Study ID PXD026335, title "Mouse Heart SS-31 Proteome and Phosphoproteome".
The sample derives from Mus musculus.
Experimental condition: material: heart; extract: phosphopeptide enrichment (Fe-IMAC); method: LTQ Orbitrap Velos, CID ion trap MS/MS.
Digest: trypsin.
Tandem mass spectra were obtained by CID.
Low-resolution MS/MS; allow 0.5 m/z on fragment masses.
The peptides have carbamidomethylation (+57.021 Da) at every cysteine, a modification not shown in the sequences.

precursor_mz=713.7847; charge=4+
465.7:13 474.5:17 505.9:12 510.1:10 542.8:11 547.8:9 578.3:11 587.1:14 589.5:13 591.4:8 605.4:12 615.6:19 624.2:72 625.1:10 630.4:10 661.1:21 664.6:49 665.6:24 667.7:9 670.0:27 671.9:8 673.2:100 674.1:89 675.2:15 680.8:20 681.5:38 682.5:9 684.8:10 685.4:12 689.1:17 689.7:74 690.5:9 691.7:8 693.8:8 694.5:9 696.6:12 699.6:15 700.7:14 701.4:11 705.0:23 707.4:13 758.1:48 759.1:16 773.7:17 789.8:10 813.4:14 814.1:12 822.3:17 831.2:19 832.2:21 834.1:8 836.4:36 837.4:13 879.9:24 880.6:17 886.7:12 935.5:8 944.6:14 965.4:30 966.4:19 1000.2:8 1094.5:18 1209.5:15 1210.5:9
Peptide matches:
#1 (pyro)-QSHQNEEEEDEAVS(ph)TEHWHQSPR (60%)
#2 (pyro)-QSHQNEEEEDEAVSTEHWHQS(ph)PR (25%)
#3 (pyro)-QSHQNEEEEDEAVST(ph)EHWHQSPR (10%)
Positional isomers that this scan does not fully resolve.
Protein: Histidine-rich calcium-binding protein (Hrc, Q9WVE4)
Protein positions: 389-411
Protein's organism: Mus musculus
Peak identities, assuming the first: y16+++ or y10++ 673.2, parent-H3PO4++++ 689.7, y5 624.2, y12++ 758.1, b7 836.4, b8 965.4, b11++ 670.0, b8 M+1 966.4, y14-H3PO4++ 831.2, b9 1094.5, y13++ 822.3, b10 1209.5, y15++ or b16-H2O++ 944.6, y9++ 589.5, b7 M+1 837.4, b6 707.4, b10++ 605.4, b5 578.3, y5 M+1 625.1, b9++ 547.8, b10 M+1 1210.5, y16-H2O++ 1000.2